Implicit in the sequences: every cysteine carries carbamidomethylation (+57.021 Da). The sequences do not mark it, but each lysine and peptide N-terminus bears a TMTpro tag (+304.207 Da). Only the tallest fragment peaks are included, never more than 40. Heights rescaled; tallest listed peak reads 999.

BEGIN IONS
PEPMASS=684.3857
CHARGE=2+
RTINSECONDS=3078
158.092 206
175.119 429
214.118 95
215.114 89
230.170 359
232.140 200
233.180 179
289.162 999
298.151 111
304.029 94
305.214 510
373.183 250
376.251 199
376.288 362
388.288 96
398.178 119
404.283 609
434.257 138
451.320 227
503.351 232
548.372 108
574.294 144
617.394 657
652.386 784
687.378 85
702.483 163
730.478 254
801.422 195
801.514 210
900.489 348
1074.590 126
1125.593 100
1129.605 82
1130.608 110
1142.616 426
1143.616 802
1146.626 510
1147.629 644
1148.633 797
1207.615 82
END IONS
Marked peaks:
175.119 y1 +R
232.140 y2 +G
404.283 b1 +V
503.351 b2 +V
617.394 b3 +N
730.478 b4 +I
801.514 b5 +A
158.092 y1-NH3
215.114 y2-NH3
574.294 y6-CH4SO
687.378 y7-CH4SO
801.422 y8-CH4SO
900.489 y9-CH4SO
376.288 a1
702.483 a4
652.386 precursor-CH4SO++
305.214 cleaved tag
Possible sequences:
1. VVNIASTM[Oxidation]GR | 0.99
Monoisotopic mass: 1366.7563 Da
Mass error: +0.4 ppm
Cleavages seen: 7 of 9
Protein match: Retinol dehydrogenase 7 (Rdh7, P55006)
Protein's organism: Rattus norvegicus
Neutral mass: 1366.757 Da

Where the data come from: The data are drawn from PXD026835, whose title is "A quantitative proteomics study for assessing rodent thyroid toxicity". Taxonomy: Rattus norvegicus. Proteolytic enzyme: trypsin. Fragmentation by HCD; spectra measured on Q Exactive HF.